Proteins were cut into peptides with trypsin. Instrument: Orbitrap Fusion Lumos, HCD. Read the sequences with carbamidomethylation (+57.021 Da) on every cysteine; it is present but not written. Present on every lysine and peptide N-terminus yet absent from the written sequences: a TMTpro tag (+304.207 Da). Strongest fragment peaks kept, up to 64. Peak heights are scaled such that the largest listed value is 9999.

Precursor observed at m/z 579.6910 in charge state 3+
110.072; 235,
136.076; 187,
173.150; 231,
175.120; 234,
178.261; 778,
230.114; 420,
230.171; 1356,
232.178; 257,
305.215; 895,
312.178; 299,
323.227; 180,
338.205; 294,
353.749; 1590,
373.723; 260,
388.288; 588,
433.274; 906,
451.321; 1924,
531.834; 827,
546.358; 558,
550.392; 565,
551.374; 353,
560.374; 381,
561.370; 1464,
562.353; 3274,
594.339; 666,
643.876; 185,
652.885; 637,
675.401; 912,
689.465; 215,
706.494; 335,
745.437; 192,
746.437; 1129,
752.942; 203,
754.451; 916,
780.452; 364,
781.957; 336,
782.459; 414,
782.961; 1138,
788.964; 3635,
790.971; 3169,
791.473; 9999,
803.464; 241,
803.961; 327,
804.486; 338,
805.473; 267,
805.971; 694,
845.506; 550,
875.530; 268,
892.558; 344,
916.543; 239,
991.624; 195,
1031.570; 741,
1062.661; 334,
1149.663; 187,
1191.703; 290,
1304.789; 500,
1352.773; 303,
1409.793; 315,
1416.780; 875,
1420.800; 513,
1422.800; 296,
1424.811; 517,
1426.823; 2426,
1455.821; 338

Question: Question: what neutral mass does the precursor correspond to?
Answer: 1736.051 Da. Working: subtract the proton mass 1.00728 from the m/z, then multiply by 3.

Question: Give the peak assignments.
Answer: 451.321 (y(1) +K), 550.392 (y(2) +V), 706.494 (y(3) +R), 353.749 (y(3)++), 892.558 (y(5) +AD), 991.624 (y(6) +V), 1062.661 (y(7) +A), 531.834 (y(7)++), 1191.703 (y(8) +E), 1304.789 (y(9) +L), 433.274 (b(1) +Q), 546.358 (b(2) +L), 675.401 (b(3) +E), 746.437 (b(4) +A), 845.506 (b(5) +V), 916.543 (b(6) +A), 1031.570 (b(7) +D), 594.339 (b(8)++ +R), 643.876 (b(9)++ +V), 689.465 (y(3)-NH3), 804.486 (y(4)-NH3), 875.530 (y(5)-NH3), 305.215 (tag ion)

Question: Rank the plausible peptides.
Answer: QLEAVADRVK (confidence 0.99)

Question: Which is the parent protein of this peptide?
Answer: Ubiquinone biosynthesis monooxygenase COQ6, mitochondrial (Coq6, Q8R1S0), residues 163 to 172.

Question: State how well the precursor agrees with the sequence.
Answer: By calculation the m/z is 579.6887, which means an error of +4.0 ppm.

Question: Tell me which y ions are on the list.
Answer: y1, y2, y3, y5, y6, y7, y8 and y9.

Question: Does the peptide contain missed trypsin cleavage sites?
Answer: The number of missed sites is 1: after R8.